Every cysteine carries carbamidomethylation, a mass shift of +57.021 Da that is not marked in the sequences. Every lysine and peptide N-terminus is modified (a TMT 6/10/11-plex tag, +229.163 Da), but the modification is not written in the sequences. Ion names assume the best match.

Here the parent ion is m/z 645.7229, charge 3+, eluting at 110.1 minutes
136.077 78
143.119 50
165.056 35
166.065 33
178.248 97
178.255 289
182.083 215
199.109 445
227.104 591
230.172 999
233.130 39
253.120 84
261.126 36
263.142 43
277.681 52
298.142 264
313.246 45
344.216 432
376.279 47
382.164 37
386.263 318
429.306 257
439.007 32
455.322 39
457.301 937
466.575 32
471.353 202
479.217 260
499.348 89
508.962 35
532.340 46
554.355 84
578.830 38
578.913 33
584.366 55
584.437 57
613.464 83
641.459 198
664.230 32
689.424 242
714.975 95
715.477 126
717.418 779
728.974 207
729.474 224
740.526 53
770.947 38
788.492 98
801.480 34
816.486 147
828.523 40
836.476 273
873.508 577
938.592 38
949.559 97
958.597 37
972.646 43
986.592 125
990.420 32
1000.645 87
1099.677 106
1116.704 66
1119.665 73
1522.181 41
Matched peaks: y1 182.08 | y2 253.12 | y3 382.16 | y4 479.22 | y5 836.48 | y6 949.56 | y8 1119.67 | b1 344.22 | b2 457.30 | b3 554.36 | b4 717.42 | b5 816.49 | b6 873.51 | b7 986.59 | b8 1099.68 | b9^2 728.97 | a2 429.31 | a4 689.42 | a5 788.49 | a7 958.60 | internal PE-CO 199.11 | internal PE 227.10 | internal PY-CO 233.13 | internal PY 261.13 | internal YV 263.14 | internal PEA 298.14 | internal KP 455.32 | internal LK 471.35 | internal KPE 584.37 | internal ILK 584.44 | internal GILK 641.46 | imm. Y 136.08 | tag ion 230.17 | b9^2 isotope 729.47
ID: NLPYVGILKPEAY (prob. 0.99)
Formula: C87[13C]8H149N17[15N]2O23
Calculated monoisotopic mass: 1934.1283 Da
Precursor mass error: +9.6 ppm
Share of listed intensity explained: 80%
Backbone bonds with an ion: 12 of 12
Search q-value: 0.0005
Precursor neutral mass: 1934.147 Da
Order taken from the database: none

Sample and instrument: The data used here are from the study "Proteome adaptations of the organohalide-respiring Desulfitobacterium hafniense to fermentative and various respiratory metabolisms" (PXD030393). Organism(s): Desulfitobacterium hafniense DCB-2. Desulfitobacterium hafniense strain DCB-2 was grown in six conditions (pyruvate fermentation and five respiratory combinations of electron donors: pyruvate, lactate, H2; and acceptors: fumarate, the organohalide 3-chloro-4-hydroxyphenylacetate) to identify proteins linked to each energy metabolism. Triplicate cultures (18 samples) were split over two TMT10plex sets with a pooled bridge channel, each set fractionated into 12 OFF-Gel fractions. Sample details: strain: DCB-2; material: cells; extract: OFF-Gel peptide fraction; fraction: 06. The proteins had been digested by trypsin. The measurements used Orbitrap Fusion Lumos as the mass spectrometer and HCD for fragmentation.